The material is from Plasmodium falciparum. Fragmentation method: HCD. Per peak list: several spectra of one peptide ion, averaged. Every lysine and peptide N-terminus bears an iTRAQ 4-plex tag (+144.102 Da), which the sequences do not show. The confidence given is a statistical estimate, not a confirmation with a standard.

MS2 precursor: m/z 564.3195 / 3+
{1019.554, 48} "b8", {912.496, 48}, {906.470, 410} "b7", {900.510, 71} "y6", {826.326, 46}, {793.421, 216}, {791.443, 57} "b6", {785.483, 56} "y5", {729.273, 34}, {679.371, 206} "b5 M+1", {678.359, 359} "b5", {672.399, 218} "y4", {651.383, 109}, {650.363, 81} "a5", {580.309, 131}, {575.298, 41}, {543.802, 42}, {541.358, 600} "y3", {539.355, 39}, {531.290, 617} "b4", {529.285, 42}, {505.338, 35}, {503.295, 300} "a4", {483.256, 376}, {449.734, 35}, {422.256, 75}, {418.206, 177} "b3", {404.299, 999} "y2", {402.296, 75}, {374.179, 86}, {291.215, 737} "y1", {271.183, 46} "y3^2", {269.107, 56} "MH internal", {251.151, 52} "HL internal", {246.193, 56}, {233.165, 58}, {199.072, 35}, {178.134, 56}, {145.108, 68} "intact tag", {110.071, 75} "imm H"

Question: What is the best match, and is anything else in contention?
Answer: DTGIFLDLMHLK, 99%